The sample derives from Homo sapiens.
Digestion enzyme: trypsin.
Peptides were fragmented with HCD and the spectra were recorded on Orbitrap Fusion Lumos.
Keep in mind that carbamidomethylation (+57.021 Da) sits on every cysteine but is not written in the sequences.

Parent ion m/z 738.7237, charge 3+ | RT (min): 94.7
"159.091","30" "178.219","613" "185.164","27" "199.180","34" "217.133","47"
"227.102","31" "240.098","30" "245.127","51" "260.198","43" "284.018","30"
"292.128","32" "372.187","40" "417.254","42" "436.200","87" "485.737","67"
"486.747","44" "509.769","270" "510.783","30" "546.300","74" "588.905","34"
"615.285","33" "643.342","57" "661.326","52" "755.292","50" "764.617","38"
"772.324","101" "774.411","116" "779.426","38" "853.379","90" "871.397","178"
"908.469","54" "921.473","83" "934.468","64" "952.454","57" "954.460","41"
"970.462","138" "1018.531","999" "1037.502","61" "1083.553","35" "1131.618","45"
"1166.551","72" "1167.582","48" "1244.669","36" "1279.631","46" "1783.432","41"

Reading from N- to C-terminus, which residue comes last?
R = arginine.

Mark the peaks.
417.254: y2
546.300: y3
661.326: y4
774.411: y5
921.473: y6
1018.531: y7
509.769: y7++
1131.618: y8
772.324: b6
871.397: b7
970.462: b8
1083.553: b9
240.098: b2-NH3
755.292: b6-NH3
853.379: b7-H2O
952.454: b8-H2O
217.133: int PF-CO
245.127: int PF
372.187: int EK[GG]
159.091: Imm-W

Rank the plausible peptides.
QQEWEAVVLIPFIDEK[GG]R
Probability correct: 99%

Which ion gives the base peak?
For m/z 1018.531, the assignment is y7: the last 7 residues (PFIDEKR), charge 1+.

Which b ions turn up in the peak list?
b6, b7, b8 and b9.

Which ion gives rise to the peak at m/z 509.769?
m/z 509.769, ion y7++, the last 7 residues (PFIDEKR), charge 2+.